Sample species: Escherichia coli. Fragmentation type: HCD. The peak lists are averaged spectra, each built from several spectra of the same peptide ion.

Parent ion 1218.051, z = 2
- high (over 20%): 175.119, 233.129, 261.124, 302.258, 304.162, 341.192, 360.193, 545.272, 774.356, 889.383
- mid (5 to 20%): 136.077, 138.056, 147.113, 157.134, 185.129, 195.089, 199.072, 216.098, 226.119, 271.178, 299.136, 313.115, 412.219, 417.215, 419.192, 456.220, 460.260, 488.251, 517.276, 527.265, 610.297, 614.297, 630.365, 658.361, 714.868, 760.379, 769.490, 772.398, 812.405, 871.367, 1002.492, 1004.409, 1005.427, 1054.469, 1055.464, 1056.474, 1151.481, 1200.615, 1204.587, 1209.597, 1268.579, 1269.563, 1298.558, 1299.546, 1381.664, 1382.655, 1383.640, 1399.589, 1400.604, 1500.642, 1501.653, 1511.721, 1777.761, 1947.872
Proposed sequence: PYVGAGINYTTFFDN[+0.9840]GFNDHGK (0.98)
Mods: deamidation on N15
Intensity explained: 63%
Cleavages seen: 17 of 21
Organism: Escherichia coli
Order not fixed by the main ion series: P1-Y2, G16-N18, H20-G21
Ion assignments: 136.077 (imm(Y)), 147.113 (y1), 195.089 (HG internal), 233.129 (a2), 261.124 (b2), 341.192 (y3), 360.193 (b3), 417.215 (b4), 456.220 (y4), 460.260 (a5), 488.251 (b5), 517.276 (a6), 527.265 (b6-H2O), 545.272 (b6), 630.365 (a7), 658.361 (b7), 772.398 (b8), 774.356 (y7), 871.367 (y8-H2O), 889.383 (y8), 1004.409 (y9), 1005.427 (y9 iso1), 1151.481 (y10), 1298.558 (y11), 1299.546 (y11 iso1), 1399.589 (y12), 1400.604 (y12 iso1), 1500.642 (y13), 1501.653 (y13 iso1), 1777.761 (y15), 1947.872 (y17)